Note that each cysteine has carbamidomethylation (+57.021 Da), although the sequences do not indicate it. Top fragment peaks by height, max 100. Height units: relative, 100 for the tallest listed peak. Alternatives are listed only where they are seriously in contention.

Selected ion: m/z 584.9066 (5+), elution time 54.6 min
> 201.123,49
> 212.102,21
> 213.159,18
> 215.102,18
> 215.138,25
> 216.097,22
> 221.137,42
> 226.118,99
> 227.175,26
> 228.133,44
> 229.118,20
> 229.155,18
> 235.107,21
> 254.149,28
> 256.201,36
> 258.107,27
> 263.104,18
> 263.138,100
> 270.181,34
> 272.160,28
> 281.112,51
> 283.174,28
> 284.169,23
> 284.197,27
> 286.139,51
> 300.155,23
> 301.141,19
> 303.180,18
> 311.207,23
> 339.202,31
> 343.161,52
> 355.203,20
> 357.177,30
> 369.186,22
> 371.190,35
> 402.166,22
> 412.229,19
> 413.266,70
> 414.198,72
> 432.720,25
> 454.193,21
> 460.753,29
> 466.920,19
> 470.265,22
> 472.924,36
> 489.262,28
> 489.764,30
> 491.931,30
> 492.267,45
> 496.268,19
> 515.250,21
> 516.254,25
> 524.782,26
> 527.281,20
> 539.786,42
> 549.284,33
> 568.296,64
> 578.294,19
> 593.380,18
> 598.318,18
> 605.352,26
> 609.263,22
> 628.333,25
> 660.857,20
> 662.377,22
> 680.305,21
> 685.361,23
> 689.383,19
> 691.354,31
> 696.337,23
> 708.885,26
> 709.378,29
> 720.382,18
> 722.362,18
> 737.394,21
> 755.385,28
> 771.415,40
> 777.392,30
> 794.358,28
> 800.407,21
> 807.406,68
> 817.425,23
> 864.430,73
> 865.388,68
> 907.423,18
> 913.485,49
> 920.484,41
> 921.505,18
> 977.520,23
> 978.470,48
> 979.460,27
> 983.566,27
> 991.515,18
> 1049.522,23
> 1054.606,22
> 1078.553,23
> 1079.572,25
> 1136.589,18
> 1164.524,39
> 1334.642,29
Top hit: none found
Neutral mass: 2919.497 Da

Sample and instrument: Runs compare knockout and wild-type samples across two acquisition batches. The later batch pairs liver and lung samples from individual knockout and wild-type animals; the earlier batch splits samples into H and L groups. Proteolytic enzyme: trypsin. The peptide ions were fragmented by HCD.